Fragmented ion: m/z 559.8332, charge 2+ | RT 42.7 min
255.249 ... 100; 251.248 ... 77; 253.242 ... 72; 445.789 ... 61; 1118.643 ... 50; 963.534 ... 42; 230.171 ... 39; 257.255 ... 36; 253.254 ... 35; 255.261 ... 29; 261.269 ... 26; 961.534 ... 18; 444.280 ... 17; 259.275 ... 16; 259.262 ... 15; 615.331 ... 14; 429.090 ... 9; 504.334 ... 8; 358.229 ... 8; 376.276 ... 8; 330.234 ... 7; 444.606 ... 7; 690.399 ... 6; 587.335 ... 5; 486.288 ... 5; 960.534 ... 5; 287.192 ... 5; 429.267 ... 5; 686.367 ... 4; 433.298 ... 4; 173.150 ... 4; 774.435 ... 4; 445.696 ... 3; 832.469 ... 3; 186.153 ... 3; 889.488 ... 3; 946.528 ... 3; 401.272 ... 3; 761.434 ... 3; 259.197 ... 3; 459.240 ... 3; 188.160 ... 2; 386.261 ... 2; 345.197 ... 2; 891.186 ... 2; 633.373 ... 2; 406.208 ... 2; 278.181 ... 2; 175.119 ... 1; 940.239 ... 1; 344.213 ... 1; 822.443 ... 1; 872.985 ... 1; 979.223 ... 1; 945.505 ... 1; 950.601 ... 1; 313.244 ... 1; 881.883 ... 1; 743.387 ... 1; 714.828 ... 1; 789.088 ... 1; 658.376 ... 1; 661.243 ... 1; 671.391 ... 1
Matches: {"(tmt)-GAAGEAGK(tmt)": "high, 90%"}
PTMs: a TMT 6/10/11-plex tag on the N-terminus and a TMT 6/10/11-plex tag on K8 | Matched intensity: 17%
Peak identities:
| m/z | ion |
|---|---|
| 230.171 | intact tag |
| 259.197 | a1 |
| 287.192 | b1 |
| 330.234 | a2 |
| 358.229 | b2 |
| 376.276 | y1 |
| 401.272 | a3 |
| 429.267 | b3 |
| 433.298 | y2 |
| 486.288 | b4 |
| 504.334 | y3 |
| 587.335 | a5 |
| 615.331 | b5 |
| 633.373 | y4 |
| 658.376 | a6 |
| 686.367 | b6 |
| 690.399 | y5 |
| 743.387 | b7 |
| 761.434 | y6 |
| 832.469 | y7 |

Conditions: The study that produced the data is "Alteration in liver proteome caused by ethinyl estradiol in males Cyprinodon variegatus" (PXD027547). Species sampled: Cyprinodon variegatus. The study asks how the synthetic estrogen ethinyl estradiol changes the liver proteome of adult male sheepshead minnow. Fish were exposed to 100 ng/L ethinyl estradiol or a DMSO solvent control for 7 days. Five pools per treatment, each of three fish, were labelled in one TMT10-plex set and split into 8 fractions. Recorded for this sample: run type: fraction series; material: liver; sex: male; TMT mix: 5 ethinyl estradiol 100 ng/L pools and 5 solvent control (DMSO) pools; time: 7 days exposure. Digestion protease: trypsin. These spectra were measured on LTQ Orbitrap Elite.